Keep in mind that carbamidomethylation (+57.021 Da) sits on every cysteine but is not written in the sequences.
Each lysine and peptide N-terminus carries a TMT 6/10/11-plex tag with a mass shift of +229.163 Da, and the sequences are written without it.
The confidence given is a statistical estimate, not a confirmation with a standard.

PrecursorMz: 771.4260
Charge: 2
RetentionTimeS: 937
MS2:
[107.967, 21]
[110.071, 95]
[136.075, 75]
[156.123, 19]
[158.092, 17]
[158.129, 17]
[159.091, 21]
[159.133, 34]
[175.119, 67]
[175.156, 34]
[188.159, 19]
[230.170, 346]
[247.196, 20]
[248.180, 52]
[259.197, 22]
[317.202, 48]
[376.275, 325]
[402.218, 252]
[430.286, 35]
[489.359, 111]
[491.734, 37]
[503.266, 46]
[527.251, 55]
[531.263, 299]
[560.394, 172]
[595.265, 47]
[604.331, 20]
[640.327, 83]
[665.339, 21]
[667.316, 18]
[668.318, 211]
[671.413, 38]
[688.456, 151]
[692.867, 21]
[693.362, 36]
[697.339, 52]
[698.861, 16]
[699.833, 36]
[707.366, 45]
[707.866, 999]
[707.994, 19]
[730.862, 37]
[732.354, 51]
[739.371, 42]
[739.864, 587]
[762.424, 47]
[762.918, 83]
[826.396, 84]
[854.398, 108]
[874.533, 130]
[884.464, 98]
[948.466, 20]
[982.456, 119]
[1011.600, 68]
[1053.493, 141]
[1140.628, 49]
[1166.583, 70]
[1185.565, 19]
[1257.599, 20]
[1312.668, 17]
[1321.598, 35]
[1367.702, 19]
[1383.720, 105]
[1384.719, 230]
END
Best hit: GDEHWQAIK, secure
Chemical formula: C64[13C]8H110N16[15N]2O19; Intensity explained: 49%; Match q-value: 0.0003; Precursor neutral mass: 1540.837 Da
Peak assignments: 110.071 (Imm-H), 159.091 (Imm-W), 230.170 (intact tag), 259.197 (a1), 376.275 (y1), 402.218 (b2), 489.359 (y2), 491.734 (b6(2+)), 503.266 (a3), 527.251 (b7(2+)), 531.263 (b3), 560.394 (y3), 640.327 (a4), 668.318 (b4), 688.456 (y4), 762.424 (precursor-H2O(2+)), 762.918 (precursor-NH3(2+)), 854.398 (b5), 874.533 (y5), 982.456 (b6), 1011.600 (y6), 1053.493 (b7), 1140.628 (y7), 1166.583 (b8)

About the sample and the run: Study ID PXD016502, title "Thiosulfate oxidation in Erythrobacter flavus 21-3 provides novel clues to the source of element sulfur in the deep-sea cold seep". The sample analysed here came from Qipengyuania flava. Sample details: strain: 21-3; genome: CP032228; material: cells; genotype: wild type; medium: 2216E marine broth in artificial seawater. Cleaved with trypsin. Instrument = Q Exactive Plus; fragmentation = HCD.